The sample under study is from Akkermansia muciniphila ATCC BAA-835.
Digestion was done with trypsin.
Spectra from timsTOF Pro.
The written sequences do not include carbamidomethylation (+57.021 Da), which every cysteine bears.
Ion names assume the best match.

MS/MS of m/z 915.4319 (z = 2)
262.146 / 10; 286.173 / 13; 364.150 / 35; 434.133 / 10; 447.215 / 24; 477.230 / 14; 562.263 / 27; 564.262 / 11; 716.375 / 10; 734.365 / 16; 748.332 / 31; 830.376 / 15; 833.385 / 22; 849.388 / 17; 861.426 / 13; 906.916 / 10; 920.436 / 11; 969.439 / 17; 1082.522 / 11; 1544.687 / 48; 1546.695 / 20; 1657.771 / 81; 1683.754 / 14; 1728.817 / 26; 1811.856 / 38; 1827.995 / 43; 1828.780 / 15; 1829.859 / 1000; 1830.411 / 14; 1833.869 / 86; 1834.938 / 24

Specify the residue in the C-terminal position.
Lysine, written K.

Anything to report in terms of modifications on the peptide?
None.

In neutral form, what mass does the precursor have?
That works out to 1828.849 Da: (m/z − 1.00728) × 2.

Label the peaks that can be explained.
562.263  y4
748.332  y5 +W
861.426  y6 +I
1544.687  y12
1657.771  y13 +I
1728.817  y14 +A
286.173  b3 +TAI
969.439  b9
1082.522  b10 +I
1683.754  b14
833.385  b14-H2O 2+
906.916  parent-NH3 2+
1829.859  parent

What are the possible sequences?
TAICGTDLHIWNWDK
Certainty: 0.99

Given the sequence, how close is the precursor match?
Theory gives m/z 915.4356; the error is then -4.0 ppm.

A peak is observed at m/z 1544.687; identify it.
m/z: 1544.687 | Ion: y12 | Description: the last 12 residues (CGTDLHIWNWDK), charge 1+

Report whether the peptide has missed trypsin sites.
Zero missed sites.

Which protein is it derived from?
L-threonine 3-dehydrogenase (tdh, B2UMC7), residues 38 to 52.